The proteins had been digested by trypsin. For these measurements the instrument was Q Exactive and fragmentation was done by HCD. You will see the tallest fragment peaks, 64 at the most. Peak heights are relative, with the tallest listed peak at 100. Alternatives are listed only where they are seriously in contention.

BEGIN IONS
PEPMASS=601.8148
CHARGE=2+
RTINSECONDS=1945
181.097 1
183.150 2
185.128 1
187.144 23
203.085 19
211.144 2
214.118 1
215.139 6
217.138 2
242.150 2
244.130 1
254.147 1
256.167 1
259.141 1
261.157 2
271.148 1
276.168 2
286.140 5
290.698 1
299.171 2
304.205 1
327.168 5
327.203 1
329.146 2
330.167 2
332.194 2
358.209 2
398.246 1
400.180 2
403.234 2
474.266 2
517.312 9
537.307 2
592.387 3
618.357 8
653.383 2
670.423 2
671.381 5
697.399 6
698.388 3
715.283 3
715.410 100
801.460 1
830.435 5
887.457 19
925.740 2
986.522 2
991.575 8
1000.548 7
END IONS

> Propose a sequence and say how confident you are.
AMIGDPTGALTR
Chance of being right: 99%

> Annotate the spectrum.
276.168: y2
517.312: y5
618.357: y6
715.410: y7
358.209: y7^2+
830.435: y8
887.457: y9
1000.548: y10
203.085: b2
259.141: y2-NH3
697.399: y7-H2O
698.388: y7-NH3
185.128: internal AL
187.144: internal LT-CO
215.139: internal LT
242.150: internal GAL
286.140: internal IGD
327.168: internal PTGA

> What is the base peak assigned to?
m/z 715.410, ion y7, the last 7 residues (PTGALTR), charge 1+.

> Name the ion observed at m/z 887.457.
The ion observed at m/z 887.457 is y9. It represents the last 9 residues (GDPTGALTR), charge 1+.